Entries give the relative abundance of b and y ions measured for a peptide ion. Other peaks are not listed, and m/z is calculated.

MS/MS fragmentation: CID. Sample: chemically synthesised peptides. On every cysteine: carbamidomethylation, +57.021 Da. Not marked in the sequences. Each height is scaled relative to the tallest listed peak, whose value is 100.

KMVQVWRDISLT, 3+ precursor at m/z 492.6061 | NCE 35
233.150   5% "y2"
320.182   3% "y3"
433.266   3% "y4"
464.763   4% "b7^2"
522.276   3% "b8^2"
578.818   13% "b9^2"
586.338   1% "b5"
622.334   34% "b10^2"
674.358   3% "y11^2"
678.876   100% "b11^2"

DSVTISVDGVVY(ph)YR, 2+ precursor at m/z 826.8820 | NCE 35
302.135   2% "b3"
338.182   6% "y2"
403.182   10% "b4"
476.202   2% "y7^2"
516.266   11% "b5"
525.736   5% "y8^2"
569.252   11% "y9^2"
581.212   40% "y3"
603.298   5% "b6"
625.794   8% "y10^2"
676.318   25% "y11^2"
680.280   44% "y4"
702.367   22% "b7"
725.853   20% "y12^2"
769.369   26% "y13^2"
779.349   23% "y5"
817.394   98% "b8"
836.370   32% "y6"
874.415   12% "b9"
951.397   65% "y7"
973.484   14% "b10"
1050.466   26% "y8"
1072.552   15% "b11"
1137.498   100% "y9"
1250.582   20% "y10"
1315.582   2% "b12"
1351.629   13% "y11"
1478.645   8% "b13"

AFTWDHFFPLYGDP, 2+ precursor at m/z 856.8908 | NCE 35
288.119   2% "y3"
451.182   7% "y4"
546.761   35% "y9^2"
564.266   43% "y5"
575.261   4% "b9^2"
604.275   2% "y10^2"
621.267   2% "b5"
631.803   3% "b10^2"
661.319   52% "y6"
697.314   4% "y11^2"
713.335   21% "b11^2"
741.846   11% "b12^2"
747.838   33% "y12^2"
758.326   3% "b6"
799.359   100% "b13^2"
808.388   5% "y7"
821.372   6% "y13^2"
905.394   4% "b7"
1052.463   82% "b8"
1092.515   2% "y9"
1149.515   75% "b9"
1207.542   3% "y10"
1262.599   18% "b10"
1425.663   19% "b11"
1482.684   5% "b12"
1597.711   12% "b13"

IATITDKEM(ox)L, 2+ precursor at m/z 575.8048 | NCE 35
185.128   12% "b2"
279.137   8% "y2"
286.176   16% "b3"
372.219   2% "b7^2"
399.260   11% "b4"
408.180   3% "y3"
436.740   2% "b8^2"
483.744   30% "y8^2"
500.308   14% "b5"
510.258   75% "b9^2"
519.263   11% "y9^2"
536.275   8% "y4"
615.335   5% "b6"
651.302   29% "y5"
743.430   4% "b7"
752.349   100% "y6"
865.434   23% "y7"
872.472   12% "b8"
966.481   48% "y8"
1019.508   7% "b9"
1037.518   5% "y9"

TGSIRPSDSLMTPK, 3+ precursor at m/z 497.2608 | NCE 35
159.076   6% "b2"
238.631   1% "y4^2"
244.166   3% "y2"
246.108   2% "b3"
258.150   1% "b5^2"
295.173   2% "y5^2"
345.213   4% "y3"
396.202   2% "y7^2"
407.706   2% "b8^2"
451.222   4% "b9^2"
476.254   49% "y4"
488.244   16% "y9^2"
507.764   6% "b10^2"
515.294   2% "b5"
566.295   17% "y10^2"
573.285   2% "b11^2"
589.338   6% "y5"
622.837   26% "y11^2"
623.808   4% "b12^2"
666.353   100% "y12^2"
672.335   3% "b13^2"
676.370   8% "y6"
694.864   40% "y13^2"
791.397   1% "y7"
901.437   2% "b9"

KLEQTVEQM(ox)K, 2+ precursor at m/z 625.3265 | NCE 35
242.186   18% "b2"
294.148   21% "y2"
325.663   5% "y5^2"
371.229   33% "b3"
414.727   3% "b7^2"
422.207   30% "y3"
440.216   6% "y7^2"
478.756   5% "b8^2"
499.287   8% "b4"
504.737   3% "y8^2"
551.249   77% "y4"
552.274   30% "b9^2"
561.279   8% "y9^2"
600.335   12% "b5"
650.318   36% "y5"
699.404   45% "b6"
751.365   56% "y6"
828.446   74% "b7"
879.424   53% "y7"
956.505   39% "b8"
1008.467   100% "y8"
1103.540   27% "b9"
1121.551   95% "y9"

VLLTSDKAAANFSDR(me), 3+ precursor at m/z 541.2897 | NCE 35
189.135   2% "y1"
213.160   13% "b2"
304.162   1% "y2"
326.244   8% "b3"
362.175   1% "y6^2"
391.194   11% "y3"
427.292   4% "b4"
450.263   3% "b9^2"
485.782   6% "b10^2"
497.259   3% "y9^2"
514.324   3% "b5"
554.773   3% "y10^2"
598.289   12% "y11^2"
616.338   8% "b12^2"
629.350   2% "b6"
648.813   33% "y12^2"
652.305   7% "y5"
659.854   1% "b13^2"
705.355   100% "y13^2"
723.342   2% "y6"
761.897   5% "y14^2"
899.520   2% "b9"
970.557   3% "b10"

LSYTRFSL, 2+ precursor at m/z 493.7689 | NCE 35
201.123   35% "b2"
219.134   11% "y2"
364.187   2% "b3"
366.202   8% "y3"
384.706   5% "b6^2"
393.711   28% "y6^2"
428.222   19% "b7^2"
437.227   6% "y7^2"
465.234   5% "b4"
522.303   15% "y4"
621.336   14% "b5"
623.351   38% "y5"
768.404   22% "b6"
786.414   100% "y6"
855.436   22% "b7"
873.446   25% "y7"

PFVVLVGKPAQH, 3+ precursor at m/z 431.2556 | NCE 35
156.077   27% "y1"
226.616   7% "y4^2"
245.128   29% "b2"
284.135   3% "y2"
290.664   2% "y5^2"
319.174   8% "y6^2"
344.197   20% "b3"
355.172   3% "y3"
368.709   14% "y7^2"
420.771   5% "b8^2"
425.251   38% "y8^2"
443.265   17% "b4"
452.225   70% "y4"
469.297   2% "b9^2"
474.785   20% "y9^2"
504.816   2% "b10^2"
524.319   100% "y10^2"
556.349   40% "b5"
568.845   10% "b11^2"
580.320   5% "y5"
597.853   53% "y11^2"
637.342   42% "y6"
655.418   25% "b6"
712.439   6% "b7"
736.410   16% "y7"
840.534   2% "b8"
849.494   8% "y8"
948.562   1% "y9"